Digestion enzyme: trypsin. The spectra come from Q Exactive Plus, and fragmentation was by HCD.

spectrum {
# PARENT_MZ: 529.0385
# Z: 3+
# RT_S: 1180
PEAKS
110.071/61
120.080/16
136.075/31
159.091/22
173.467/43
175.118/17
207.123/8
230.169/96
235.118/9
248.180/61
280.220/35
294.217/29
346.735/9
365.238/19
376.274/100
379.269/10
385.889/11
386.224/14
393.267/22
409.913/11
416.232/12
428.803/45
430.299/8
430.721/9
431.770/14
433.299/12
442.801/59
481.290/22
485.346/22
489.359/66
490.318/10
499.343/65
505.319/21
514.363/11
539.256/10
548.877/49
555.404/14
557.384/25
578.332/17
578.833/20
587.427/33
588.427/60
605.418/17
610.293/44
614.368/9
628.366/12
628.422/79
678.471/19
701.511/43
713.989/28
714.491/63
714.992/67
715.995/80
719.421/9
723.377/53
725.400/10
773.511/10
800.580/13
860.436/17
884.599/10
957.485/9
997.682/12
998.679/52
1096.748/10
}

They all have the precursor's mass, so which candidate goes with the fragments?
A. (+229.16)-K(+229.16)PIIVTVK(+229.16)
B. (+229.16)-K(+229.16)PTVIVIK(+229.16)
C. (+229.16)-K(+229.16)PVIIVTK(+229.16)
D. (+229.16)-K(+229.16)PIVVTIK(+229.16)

The answer is B. For the b and y ions, the match counts are 5 for A, 16 for B, 5 for C and 8 for D.

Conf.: 99%
Fragment matches: 376.274 y1; 489.359 y2; 588.427 y3; 701.511 y4; 800.580 y5; 998.679 y7; 587.427 b1; 294.217 b1^2; 393.267 b3^2; 884.599 b4; 442.801 b4^2; 997.682 b5; 499.343 b5^2; 1096.748 b6; 548.877 b6^2; 605.418 b7^2; 230.169 cleaved tag